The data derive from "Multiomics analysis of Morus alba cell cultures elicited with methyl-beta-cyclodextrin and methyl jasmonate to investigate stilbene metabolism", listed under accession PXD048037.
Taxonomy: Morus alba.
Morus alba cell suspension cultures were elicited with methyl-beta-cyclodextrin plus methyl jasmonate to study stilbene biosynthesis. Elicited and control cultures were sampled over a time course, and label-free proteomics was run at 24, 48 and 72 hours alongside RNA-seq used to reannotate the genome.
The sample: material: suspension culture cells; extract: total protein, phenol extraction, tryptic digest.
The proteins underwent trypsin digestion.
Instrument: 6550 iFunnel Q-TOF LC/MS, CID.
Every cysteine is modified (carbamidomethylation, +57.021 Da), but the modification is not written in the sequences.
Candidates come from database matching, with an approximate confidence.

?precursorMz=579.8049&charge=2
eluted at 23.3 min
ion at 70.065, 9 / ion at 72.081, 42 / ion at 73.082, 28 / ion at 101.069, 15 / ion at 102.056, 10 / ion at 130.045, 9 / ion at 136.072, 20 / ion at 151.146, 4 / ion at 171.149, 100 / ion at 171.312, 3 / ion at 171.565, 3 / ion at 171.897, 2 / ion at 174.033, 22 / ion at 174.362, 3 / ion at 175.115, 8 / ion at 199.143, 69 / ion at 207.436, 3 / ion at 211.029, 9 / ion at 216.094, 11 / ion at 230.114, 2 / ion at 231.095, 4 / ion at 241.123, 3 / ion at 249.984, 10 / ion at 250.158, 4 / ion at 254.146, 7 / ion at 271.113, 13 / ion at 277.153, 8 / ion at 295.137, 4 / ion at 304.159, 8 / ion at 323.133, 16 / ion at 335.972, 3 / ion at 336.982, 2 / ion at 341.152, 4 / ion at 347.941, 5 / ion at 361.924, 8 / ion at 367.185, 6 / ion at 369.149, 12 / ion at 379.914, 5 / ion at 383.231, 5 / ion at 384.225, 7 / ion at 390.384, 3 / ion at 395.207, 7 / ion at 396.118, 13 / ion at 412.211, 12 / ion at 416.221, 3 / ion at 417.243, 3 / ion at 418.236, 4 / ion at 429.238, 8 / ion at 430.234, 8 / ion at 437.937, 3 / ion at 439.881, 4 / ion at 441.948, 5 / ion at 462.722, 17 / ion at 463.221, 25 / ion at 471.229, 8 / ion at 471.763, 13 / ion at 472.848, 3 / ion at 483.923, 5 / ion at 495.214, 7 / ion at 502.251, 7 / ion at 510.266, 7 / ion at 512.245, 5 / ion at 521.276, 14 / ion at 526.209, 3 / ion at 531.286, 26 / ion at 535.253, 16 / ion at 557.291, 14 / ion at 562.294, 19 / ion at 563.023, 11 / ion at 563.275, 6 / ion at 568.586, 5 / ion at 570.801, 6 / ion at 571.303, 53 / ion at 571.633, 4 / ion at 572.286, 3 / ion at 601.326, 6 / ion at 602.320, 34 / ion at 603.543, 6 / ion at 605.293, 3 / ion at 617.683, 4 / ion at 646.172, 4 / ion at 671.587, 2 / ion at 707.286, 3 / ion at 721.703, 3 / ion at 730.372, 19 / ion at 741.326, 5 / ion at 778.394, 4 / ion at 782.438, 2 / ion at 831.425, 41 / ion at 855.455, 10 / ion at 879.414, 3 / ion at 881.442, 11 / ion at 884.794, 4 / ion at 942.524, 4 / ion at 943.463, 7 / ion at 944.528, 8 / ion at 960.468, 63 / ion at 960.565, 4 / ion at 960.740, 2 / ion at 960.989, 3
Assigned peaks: y1 175.12, y2 304.16, y3 417.24, y4 531.29, y5 602.32, y6 730.37, y7 831.43, y7++ 416.22, y8 960.47, b2 199.14, b4 429.24, b5 557.29, b8 855.46, y9-H2O++ 521.28, a2 171.15, prec-H2O++ 570.80, prec-NH3++ 571.30, int. TQ 230.11, int. ET 231.10, imm V 72.08, imm E 102.06
Interpretation: VVETQANLER (90%)
Modifications: none | Molecular formula: C48H83N15O18 | Monoisotopic mass: 1157.6041 Da | Precursor error: -7.6 ppm | Cleavages seen: 8 of 9 | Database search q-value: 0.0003 | Protein match: Nuclear pore glycoprotein p62 (L484_021801, W9QHK9) | Residues: 99-108 | Measured neutral mass: 1157.595 Da